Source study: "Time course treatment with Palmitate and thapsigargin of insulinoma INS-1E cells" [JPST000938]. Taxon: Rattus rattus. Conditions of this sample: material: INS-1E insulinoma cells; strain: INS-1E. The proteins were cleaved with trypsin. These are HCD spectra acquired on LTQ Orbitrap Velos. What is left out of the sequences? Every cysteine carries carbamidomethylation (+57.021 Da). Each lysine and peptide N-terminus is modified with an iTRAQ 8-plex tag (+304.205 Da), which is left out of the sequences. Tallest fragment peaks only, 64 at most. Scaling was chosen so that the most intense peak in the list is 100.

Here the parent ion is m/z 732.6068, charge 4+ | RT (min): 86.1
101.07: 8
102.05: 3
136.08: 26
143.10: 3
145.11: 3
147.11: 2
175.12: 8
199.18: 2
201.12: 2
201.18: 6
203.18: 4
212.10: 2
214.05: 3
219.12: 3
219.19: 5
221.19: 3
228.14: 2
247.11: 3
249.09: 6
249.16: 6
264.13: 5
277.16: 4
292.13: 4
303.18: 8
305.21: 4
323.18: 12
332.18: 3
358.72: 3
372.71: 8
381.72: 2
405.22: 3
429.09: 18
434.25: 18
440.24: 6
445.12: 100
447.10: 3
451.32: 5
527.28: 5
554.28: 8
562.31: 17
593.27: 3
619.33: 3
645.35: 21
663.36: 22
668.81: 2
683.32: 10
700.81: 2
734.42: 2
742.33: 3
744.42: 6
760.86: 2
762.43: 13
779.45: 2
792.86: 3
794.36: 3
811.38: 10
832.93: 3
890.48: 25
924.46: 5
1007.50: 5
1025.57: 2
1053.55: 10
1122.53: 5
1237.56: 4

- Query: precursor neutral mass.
  Multiplying (m/z − 1.00728) by 4 gives a neutral mass of 2926.398 Da.

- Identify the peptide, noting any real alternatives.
  EQTVQYILTM(ox)VDDM(ox)LQENHQR (confidence 99%)

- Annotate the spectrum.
  136.08 immonium Y; 890.48 b5; 663.36 b3; 645.35 b3-H2O; 434.25 b1; 562.31 b2; 762.43 b4; 811.38 y6; 1053.55 b6; 683.32 y5; 303.18 y2; 554.28 y4; 175.12 y1; 101.07 immonium Q; 249.16 int(YI-CO); 440.24 y3; 249.09 int(TM(ox)); 744.42 b4-H2O; 924.46 y7; 264.13 int(QY-CO); 1122.53 y9-CH4SO; 1007.50 y8-CH4SO; 1237.56 y10-CH4SO; 292.13 int(QY); 305.21 tag ion; 277.16 int(YI); 794.36 y6-NH3; 219.12 int(M(ox)V-CO); 405.22 int(QYI); 247.11 int(M(ox)V); 102.05 immonium E; 228.14 int(VQ); 201.12 int(TV); 668.81 y11-CH4SO++; 700.81 y11++; 1025.57 a6

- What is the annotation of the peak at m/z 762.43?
  Assignment for m/z 762.43: b4, i.e. the first 4 residues (EQTV), charge 1+.

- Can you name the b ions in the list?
  b1, b2, b3, b4, b5 and b6.